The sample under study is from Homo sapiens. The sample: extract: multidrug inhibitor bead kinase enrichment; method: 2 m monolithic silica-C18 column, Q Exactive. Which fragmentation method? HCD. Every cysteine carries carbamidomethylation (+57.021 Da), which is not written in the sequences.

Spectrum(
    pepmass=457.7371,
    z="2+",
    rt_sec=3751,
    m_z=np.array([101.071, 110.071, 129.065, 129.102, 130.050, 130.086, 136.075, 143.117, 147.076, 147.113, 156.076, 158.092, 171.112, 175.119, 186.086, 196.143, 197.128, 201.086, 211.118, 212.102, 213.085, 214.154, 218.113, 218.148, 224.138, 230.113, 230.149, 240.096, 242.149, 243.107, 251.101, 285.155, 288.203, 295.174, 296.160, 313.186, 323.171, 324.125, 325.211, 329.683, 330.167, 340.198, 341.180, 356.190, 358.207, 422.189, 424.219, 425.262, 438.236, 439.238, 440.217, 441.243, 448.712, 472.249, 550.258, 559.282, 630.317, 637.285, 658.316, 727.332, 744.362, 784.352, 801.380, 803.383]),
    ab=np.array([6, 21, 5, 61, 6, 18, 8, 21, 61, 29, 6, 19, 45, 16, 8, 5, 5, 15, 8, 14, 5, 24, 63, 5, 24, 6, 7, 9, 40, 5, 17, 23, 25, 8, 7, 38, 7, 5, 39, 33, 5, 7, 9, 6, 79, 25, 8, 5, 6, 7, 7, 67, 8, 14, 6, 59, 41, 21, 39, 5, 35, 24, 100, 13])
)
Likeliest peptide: LGNASNPNK
Assignment confidence: very strong
Calculated mass: 913.4617 Da
Mass error: -2.3 ppm
Matched intensity: 44%
Protein match: MAP/microtubule affinity-regulating kinase 3 (MARK3, P27448)
Assigned peaks: 801.38 = y8; 358.21 = y3; 129.10 = y1-H2O; 559.28 = y5; 171.11 = b2; 630.32 = y6; 744.36 = y7; 147.11 = y1; 784.35 = y8-NH3; 285.16 = b3; 143.12 = a2; 637.29 = b7-NH3; 130.09 = y1-NH3; 472.25 = y4; 341.18 = y3-NH3; 340.20 = y3-H2O; 356.19 = b4; 727.33 = y7-NH3; 243.11 = internal-GNA